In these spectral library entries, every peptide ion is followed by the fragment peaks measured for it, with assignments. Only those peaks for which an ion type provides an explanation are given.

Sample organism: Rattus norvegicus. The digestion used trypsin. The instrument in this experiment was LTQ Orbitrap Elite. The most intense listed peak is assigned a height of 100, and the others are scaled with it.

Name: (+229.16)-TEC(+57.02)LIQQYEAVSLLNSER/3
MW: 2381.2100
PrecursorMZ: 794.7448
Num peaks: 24
101.071 37 Q immonium
102.055 24 E immonium
133.043 11 C(cam) immonium
136.076 78 Y immonium
175.119 44 y1
201.123 9 internal SL
217.082 9 internal SE
230.170 60 tag ion
242.150 10 internal IQ
257.124 15 internal QQ
293.113 14 internal YE
505.235 14 y4
618.319 23 y5
620.291 57 b3
705.381 19 a4
731.406 19 y6
733.375 100 b4
846.459 76 b5
917.507 24 y8
974.518 38 b6
988.541 44 y9
1102.577 17 b7
1117.586 31 y10
1280.649 19 y11
ID confidence: firm